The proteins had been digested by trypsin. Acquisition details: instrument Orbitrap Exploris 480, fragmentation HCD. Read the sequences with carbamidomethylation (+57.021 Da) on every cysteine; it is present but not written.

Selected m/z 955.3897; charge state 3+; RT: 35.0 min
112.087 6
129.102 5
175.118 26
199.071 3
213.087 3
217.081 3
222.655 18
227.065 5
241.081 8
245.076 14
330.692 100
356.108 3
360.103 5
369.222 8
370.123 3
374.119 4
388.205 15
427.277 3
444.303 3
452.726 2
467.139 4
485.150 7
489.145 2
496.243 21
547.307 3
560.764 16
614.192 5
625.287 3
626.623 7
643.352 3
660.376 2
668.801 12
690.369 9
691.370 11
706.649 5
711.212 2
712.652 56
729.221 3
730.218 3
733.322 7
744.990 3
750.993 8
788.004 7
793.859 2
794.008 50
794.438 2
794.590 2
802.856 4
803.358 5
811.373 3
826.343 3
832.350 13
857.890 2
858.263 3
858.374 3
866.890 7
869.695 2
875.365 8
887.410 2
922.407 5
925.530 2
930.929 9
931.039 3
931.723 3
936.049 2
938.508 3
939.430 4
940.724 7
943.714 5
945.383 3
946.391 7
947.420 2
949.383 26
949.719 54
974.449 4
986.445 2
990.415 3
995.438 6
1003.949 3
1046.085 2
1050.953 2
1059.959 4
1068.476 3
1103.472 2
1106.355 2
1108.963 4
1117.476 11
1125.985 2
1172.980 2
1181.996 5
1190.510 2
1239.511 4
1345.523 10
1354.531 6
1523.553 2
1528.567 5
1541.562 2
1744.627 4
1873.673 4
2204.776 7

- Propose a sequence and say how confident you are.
  [-17.0265]-QEEDEDEEQQRESEESEDSELRR
Posterior probability: 99%
Not ruled out: n/a

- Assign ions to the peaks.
  330.692 (y5++) | 949.719 (prec-NH3+++) | 175.118 (y1) | 949.383 (prec-H2O+++) | 496.243 (y8++) | 222.655 (y3++) | 560.764 (y9++) | 388.205 (y6++) | 245.076 (int. ED) | 832.350 (y20+++) | 668.801 (y11++) | 1117.476 (y18-NH3++) | 1345.523 (b22++) | 241.081 (b2) | 875.365 (y21+++) | 2204.776 (b18) | 485.150 (b4) | 733.322 (y12++) | 866.890 (y14-NH3++) | 995.438 (y16-NH3++) | 112.087 (imm(R-NH3)) | 1528.567 (b12) | 360.103 (int. DED) | 803.358 (y13-NH3++ 13C) | 614.192 (b5) | 227.065 (int. ED-H2O) | 1181.996 (y19-NH3++) | 939.430 (y15++) | 1059.959 (y17-NH3++) | 1239.511 (y20-NH3++) | 467.139 (b4-H2O) | 1873.673 (b15) | 1744.627 (b14) | 802.856 (y13-NH3++) | 974.449 (y8-NH3) | 374.119 (int. EED) | 1003.949 (y16++) | 370.123 (b3) | 356.108 (int. EED-H2O) | 217.081 (int. ES) | 427.277 (y3-NH3) | 444.303 (y3) | 625.287 (y10++) | 643.352 (y5-NH3) | 858.263 (b7) | 811.373 (y13++) | 1068.476 (y17++) | 213.087 (a2) | 729.221 (b6) | 199.071 (int. ES-H2O) | 660.376 (y5) | 711.212 (b6-H2O) | 1190.510 (y19++) | 1125.985 (y18++) | 489.145 (int. EDED) | 452.726 (y7++)